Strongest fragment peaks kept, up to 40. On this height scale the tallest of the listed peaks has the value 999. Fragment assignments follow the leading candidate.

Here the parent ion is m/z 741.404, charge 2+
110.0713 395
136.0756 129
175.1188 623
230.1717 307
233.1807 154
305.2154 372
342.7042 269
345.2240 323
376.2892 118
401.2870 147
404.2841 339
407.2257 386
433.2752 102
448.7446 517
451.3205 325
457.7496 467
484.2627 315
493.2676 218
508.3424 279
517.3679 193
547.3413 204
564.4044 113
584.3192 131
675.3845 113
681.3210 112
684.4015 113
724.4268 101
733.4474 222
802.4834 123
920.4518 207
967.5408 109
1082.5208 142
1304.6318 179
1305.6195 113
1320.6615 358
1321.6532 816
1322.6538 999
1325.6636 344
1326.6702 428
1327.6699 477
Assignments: 175.1188 y1+ +R; 401.2870 y3+ +LI; 681.3210 b3+ +[TMTpro]-C[Carbamidomethyl]SE; 305.2154 intact tag
Hits:
  [TMTpro]-C[Carbamidomethyl]SEISAELIR [good, 90%]
Modifications: a TMTpro tag on the N-terminus and carbamidomethylation on C1
Formula: C56[13C]7H109N15[15N]2O21S
Calculated mass: 1480.7880 Da
Intensity explained: 11%
Bond coverage: 3 of 9
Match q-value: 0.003
Neutral mass: 1480.793 Da

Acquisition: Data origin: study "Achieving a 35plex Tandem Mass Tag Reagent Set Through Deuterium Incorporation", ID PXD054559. The sample analysed here came from Homo sapiens. Conditions of this sample: material: cells. Protein digestion was performed with trypsin. The experiment used HCD for fragmentation.